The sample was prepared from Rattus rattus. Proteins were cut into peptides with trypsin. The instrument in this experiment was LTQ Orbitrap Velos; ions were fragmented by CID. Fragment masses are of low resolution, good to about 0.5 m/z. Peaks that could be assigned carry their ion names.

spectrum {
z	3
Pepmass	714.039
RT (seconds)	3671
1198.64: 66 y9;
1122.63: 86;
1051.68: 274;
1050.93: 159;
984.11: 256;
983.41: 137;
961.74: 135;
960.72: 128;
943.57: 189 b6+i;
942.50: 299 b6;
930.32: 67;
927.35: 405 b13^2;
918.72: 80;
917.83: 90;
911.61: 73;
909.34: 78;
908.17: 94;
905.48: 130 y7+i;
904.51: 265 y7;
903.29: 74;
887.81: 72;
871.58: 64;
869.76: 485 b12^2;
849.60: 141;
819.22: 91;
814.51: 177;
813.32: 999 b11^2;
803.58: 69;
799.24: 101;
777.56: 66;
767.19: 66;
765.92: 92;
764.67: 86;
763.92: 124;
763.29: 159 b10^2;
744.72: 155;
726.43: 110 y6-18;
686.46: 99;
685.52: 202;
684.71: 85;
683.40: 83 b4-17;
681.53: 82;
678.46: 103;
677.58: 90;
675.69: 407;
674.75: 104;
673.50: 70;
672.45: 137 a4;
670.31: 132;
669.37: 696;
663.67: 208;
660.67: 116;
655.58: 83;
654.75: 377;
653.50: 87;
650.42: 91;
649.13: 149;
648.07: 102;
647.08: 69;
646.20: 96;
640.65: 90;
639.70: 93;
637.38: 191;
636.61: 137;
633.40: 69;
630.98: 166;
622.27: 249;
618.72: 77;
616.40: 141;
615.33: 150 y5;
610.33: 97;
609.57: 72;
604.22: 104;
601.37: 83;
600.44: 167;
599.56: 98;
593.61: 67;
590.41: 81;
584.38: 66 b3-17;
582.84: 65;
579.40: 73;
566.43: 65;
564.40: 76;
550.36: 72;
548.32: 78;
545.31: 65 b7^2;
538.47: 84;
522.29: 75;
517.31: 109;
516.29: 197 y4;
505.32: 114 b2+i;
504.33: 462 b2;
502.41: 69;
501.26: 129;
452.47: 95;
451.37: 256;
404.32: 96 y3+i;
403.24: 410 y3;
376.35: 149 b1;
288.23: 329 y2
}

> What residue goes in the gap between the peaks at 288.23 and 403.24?
Taking the difference yields 115.01, in agreement with aspartate (D), residue mass 115.03.

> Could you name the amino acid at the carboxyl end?
R, that is, arginine.

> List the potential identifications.
#1 [iTRAQ8plex]-AQPVIEFM[Oxidation]C[Carbamidomethyl]EVLDIR: very high, 99%

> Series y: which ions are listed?
y2, y3, y4, y5, y7 and y9.

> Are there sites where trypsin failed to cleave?
It has none.

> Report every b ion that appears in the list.
b1, b2, b6, b7, b10, b11, b12 and b13.